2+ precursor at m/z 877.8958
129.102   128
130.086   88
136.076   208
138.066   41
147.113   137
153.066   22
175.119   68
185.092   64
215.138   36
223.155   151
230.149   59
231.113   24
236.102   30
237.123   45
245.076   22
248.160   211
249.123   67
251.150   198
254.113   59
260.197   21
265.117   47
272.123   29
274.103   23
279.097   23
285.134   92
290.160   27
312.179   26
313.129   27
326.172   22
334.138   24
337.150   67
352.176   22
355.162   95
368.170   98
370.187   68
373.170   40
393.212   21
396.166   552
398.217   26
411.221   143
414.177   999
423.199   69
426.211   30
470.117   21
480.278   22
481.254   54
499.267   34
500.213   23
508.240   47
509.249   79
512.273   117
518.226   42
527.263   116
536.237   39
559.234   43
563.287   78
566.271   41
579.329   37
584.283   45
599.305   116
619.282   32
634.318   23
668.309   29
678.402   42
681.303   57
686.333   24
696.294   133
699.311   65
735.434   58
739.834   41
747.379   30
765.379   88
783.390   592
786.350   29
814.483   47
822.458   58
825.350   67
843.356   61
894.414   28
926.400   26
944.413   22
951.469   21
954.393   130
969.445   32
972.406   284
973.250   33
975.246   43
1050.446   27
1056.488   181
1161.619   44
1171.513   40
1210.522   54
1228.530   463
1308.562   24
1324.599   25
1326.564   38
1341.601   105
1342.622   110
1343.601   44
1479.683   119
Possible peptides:
1) EFHLGDSGEPSSTYTK (confidence 99%)
Elemental formula: C76H111N19O29
Calculated monoisotopic mass: 1753.7795 Da
Explained intensity: 76%
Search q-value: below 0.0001
Protein: Set, putative (G4LY72)
Species: Schistosoma mansoni
Fragment assignments: 129.10 -> y(1)-H2O; 130.09 -> y(1)-NH3; 136.08 -> imm(Y); 147.11 -> y(1); 185.09 -> internal PS; 223.16 -> internal HL-CO; 230.15 -> y(2)-H2O; 237.12 -> internal TY-CO; 248.16 -> y(2); 249.12 -> a(2); 251.15 -> internal HL; 254.11 -> internal PSS-H2O; 265.12 -> internal TY; 272.12 -> internal PSS; 274.10 -> internal SGE; 285.13 -> internal FH; 373.17 -> internal LGDS; 393.21 -> y(3)-H2O; 396.17 -> b(3)-H2O; 398.22 -> internal FHL; 411.22 -> y(3); 414.18 -> b(3); 423.20 -> internal HLGD; 499.27 -> a(4); 509.25 -> b(4)-H2O; 512.27 -> y(4); 527.26 -> b(4); 536.24 -> internal PSSTY; 566.27 -> b(5)-H2O; 584.28 -> b(5); 599.31 -> y(5); 681.30 -> b(6)-H2O; 686.33 -> y(6); 699.31 -> b(6); 739.83 -> y(14)++; 765.38 -> y(7)-H2O; 783.39 -> y(7); 786.35 -> b(7); 825.35 -> b(8)-H2O; 843.36 -> b(8); 894.41 -> y(8)-H2O; 944.41 -> a(9); 954.39 -> b(9)-H2O; 969.45 -> y(9); 972.41 -> b(9); 1056.49 -> y(10); 1171.51 -> y(11); 1210.52 -> y(12)-H2O; 1228.53 -> y(12); 1324.60 -> y(13)-NH3; 1326.56 -> b(13)-H2O; 1341.60 -> y(13)

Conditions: Sample source (organism): Schistosoma mansoni. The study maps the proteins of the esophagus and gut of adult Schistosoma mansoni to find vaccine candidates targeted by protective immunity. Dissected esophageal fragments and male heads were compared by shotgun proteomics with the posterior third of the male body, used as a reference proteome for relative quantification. The sample: material: male head; time: adult, 45 days after mouse infection; sex: male. Cleavage enzyme: trypsin.